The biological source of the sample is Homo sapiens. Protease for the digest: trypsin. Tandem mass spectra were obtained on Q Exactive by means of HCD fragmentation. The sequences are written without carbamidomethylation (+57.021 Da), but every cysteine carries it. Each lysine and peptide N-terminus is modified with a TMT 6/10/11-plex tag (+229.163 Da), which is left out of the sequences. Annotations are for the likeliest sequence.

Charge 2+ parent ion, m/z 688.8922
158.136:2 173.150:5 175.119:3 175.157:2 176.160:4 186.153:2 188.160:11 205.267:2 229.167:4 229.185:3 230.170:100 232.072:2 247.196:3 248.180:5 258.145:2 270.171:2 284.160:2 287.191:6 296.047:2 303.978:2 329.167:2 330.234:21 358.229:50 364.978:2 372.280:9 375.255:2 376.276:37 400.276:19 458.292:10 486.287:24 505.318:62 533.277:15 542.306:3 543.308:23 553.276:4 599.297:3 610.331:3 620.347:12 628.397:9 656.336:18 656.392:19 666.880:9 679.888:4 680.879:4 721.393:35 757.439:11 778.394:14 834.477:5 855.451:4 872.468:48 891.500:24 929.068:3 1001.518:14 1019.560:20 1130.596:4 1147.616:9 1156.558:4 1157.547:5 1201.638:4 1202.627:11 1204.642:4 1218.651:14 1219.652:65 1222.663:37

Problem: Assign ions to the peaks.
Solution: 376.276 [y1 +K], 505.318 [y2 +E], 620.347 [y3 +D], 721.393 [y4 +T], 834.477 [y5 +I], 891.500 [y6 +G], 1019.560 [y7 +Q], 358.229 [b1 +Q], 486.287 [b2 +Q], 543.308 [b3 +G], 656.392 [b4 +I], 757.439 [b5 +T], 872.468 [b6 +D], 1001.518 [b7 +E], 330.234 [a1], 458.292 [a2], 628.397 [a4], 679.888 [parent-H2O(2+)], 230.170 [tag ion]

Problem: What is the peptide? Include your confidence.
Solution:
1) QQGITDEK [99%]

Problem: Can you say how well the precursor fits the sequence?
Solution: The m/z should be 688.8929 in theory, so the error is -1.0 ppm.

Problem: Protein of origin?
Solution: Sperm-associated antigen 1 (SPAG1, Q07617), residues 614 to 621.